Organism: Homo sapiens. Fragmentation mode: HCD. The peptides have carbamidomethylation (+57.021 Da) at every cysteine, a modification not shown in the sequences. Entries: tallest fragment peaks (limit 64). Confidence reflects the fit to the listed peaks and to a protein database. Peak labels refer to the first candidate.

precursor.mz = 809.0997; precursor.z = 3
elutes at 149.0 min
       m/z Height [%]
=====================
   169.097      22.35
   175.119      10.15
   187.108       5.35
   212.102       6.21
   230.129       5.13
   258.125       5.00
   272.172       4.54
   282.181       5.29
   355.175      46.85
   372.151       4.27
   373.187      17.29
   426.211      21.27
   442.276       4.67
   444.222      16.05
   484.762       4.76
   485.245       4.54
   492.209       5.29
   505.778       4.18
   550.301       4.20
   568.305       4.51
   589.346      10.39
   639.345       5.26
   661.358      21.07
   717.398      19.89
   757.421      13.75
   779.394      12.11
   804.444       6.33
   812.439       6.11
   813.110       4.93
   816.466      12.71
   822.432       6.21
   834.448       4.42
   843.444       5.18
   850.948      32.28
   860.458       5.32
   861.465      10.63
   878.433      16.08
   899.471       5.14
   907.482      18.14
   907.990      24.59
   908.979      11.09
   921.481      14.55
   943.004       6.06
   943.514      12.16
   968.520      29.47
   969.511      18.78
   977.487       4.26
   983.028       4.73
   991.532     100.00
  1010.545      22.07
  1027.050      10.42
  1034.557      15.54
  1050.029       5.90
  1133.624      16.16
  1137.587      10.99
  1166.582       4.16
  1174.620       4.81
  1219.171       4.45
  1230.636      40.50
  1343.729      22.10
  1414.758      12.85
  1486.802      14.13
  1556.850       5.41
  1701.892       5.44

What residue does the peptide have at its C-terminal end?
G (glycine).

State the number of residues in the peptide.
Its length is 24 residues.

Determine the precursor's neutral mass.
2424.277 Da. Working: subtract the proton mass 1.00728 from the m/z, then multiply by 3.

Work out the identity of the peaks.
y4: 442.276
y9: 1010.545
y9(2+): 505.778
y11: 1230.636
y12: 1343.729
y13: 1414.758
y16(2+): 822.432
y17(2+): 850.948
y18(2+): 907.482
y19(2+): 943.004
y20(2+): 991.532
y21(2+): 1027.050
b2: 187.108
b3: 373.187
b4: 444.222
y20-17(2+): 983.028
b2-18: 169.097
b3-18: 355.175
b4-18: 426.211
int(WA-28): 230.129
int(WA): 258.125
int(PAL): 282.181
y18(2+) M+1: 907.990
y19(2+) M+1: 943.514

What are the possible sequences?
1. VSWAPALGSAAALGYHVQFGPLRG: 99%